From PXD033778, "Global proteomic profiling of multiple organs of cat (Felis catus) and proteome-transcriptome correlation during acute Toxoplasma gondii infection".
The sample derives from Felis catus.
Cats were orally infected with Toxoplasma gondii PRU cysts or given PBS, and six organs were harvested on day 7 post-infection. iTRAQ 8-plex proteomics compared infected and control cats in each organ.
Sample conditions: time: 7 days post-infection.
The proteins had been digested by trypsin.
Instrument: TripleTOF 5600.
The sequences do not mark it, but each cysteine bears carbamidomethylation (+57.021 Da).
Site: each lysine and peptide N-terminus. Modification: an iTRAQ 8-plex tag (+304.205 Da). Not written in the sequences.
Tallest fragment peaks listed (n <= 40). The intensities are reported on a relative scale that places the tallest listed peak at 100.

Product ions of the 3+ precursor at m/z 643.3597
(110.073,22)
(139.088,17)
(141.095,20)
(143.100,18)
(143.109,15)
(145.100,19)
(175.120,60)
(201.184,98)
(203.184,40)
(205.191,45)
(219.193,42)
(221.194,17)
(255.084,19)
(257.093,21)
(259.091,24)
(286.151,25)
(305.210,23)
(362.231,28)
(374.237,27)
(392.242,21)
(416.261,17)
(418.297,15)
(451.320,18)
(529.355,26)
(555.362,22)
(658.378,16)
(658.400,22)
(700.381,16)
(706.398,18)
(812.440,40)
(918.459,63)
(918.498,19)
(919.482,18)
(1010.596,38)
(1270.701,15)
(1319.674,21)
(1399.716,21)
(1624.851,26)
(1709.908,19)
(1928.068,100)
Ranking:
  GKTDMEEIIQR, 0.99
Modifications: only the fixed ones; Formula: C68[13C]14H142N22[15N]2O26S; Calculated monoisotopic mass: 1927.0658 Da; Cleavages seen: 6 of 10; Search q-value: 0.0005; Species: Felis catus; Measured neutral mass: 1927.057 Da
Annotation: 175.120 = y1, 286.151 = y2-NH3, 305.210 = tag ion, 362.231 = b1, 416.261 = y3, 529.355 = y4, 658.378 = y5, 700.381 = b7²⁺, 918.459 = y7, 1010.596 = b4, 1270.701 = b6, 1399.716 = b7, 1928.068 = p